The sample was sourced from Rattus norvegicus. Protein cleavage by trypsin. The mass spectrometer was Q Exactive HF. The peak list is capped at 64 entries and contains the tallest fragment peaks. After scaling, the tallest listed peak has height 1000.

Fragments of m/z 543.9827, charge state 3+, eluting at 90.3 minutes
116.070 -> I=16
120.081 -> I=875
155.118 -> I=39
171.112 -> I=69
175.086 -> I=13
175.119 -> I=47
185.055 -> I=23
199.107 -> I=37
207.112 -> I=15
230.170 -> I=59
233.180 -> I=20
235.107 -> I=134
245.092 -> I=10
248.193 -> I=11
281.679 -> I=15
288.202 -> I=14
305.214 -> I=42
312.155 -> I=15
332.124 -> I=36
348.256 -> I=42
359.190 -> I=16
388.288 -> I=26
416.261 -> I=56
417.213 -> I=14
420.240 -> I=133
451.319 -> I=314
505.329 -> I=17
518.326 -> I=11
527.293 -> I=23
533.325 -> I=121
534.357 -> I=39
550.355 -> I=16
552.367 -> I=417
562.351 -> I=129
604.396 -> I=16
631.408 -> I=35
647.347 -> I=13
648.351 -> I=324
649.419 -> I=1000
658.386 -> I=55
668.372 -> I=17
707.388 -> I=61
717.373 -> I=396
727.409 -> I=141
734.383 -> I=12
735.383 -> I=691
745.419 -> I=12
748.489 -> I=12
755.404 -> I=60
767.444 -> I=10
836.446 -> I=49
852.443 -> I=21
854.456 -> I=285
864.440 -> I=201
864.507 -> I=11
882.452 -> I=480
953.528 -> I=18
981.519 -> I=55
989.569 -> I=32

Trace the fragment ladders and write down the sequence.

The precursor ion (m/z 543.9827, charge 3+) has a neutral mass of 1628.926 Da.

y series read C-terminus first; origin at water plus a proton (19.018):
y1 451.319: +432.301 = K(+304.21)
y2 552.367: +101.048 = T
y3 649.419: +97.052 = P
y4 748.489: +99.070 = V
Spacing between the final y ion and MH+: 881.44 = an unresolved gap

The b series goes from the N-terminus, and its starting value is a proton (1.007):
b1 420.240: +419.233 = D with the terminal +304.21
b2 533.325: +113.085 = L/I
b3 648.351: +115.026 = D
b4 735.383: +87.032 = S
b5 882.452: +147.069 = F
b6 981.519: +99.067 = V
Difference between MH+ less water and the last b ion: 630.40 = an unresolved gap

Spectrum assigned to (tmtpro)-DIDSFVPTK(tmtpro) (calc. 1628.927 Da). Telling L from I takes more than these masses.

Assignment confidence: 0.99
Peak annotations: 649.419 [y3+], 120.081 [imm F], 735.383 [b4+], 882.452 [b5+], 552.367 [y2+], 717.373 [b4-H2O+], 648.351 [b3+], 451.319 [y1+], 854.456 [a5+], 864.440 [b5-H2O+], 235.107 [int(SF)], 420.240 [b1+], 533.325 [b2+], 171.112 [int(PT-CO)], 707.388 [a4+], 981.519 [b6+], 305.214 [whole tag], 534.357 [y2-H2O+], 199.107 [int(PT)], 631.408 [y3-H2O+], 953.528 [a6+], 505.329 [a2+], 207.112 [int(SF-CO)], 748.489 [y4+]